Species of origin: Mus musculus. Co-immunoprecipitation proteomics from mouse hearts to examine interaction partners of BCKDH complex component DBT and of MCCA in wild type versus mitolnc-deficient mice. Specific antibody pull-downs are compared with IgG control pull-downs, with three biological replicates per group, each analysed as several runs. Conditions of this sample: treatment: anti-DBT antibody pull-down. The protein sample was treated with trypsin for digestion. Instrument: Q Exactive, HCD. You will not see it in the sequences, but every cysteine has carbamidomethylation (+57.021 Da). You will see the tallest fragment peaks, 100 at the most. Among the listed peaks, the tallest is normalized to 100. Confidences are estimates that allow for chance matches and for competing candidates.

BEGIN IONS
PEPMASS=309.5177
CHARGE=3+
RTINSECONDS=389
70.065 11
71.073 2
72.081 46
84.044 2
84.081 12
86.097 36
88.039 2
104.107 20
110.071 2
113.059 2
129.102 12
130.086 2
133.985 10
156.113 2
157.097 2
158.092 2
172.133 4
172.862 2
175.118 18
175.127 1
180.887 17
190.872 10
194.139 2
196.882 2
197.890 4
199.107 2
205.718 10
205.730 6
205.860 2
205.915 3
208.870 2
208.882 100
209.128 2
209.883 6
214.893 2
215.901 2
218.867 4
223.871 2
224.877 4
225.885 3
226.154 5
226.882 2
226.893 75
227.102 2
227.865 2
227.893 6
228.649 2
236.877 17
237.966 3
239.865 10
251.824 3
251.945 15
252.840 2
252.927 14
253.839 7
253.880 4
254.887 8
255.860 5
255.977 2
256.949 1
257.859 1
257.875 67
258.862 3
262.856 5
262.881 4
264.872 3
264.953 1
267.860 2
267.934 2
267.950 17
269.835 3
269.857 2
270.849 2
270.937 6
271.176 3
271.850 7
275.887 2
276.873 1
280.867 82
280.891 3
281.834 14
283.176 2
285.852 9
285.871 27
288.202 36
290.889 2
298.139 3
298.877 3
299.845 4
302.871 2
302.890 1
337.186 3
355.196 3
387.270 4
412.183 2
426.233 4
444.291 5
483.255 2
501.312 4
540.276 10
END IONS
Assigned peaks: 70.065 = imm(P), 72.081 = imm(V), 84.044 = imm(E-H2O), 84.081 = imm(K-NH3), 86.097 = imm(L/I), 158.092 = y1-NH3, 175.118 = y1, 194.139 = y3++, 209.128 = b2-NH3, 226.154 = b2, 271.176 = y2-NH3, 288.202 = y2, 298.139 = internal PEA, 337.186 = b3-H2O, 355.196 = b3, 387.270 = y3, 412.183 = internal PEAGG, 426.233 = b4, 444.291 = y4, 483.255 = b5, 501.312 = y5, 540.276 = b6
Best hit: KPEAGGVIR (confidence 99%)
PTMs: none | Chemical formula: C40H71N13O12 | Calculated mass: 925.5345 Da | Precursor mass error: -3.5 ppm | Bond coverage: 7 of 8 | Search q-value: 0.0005 | Source protein: Large ribosomal subunit protein uL11m (Mrpl11, Q9CQF0) | Location: 13-21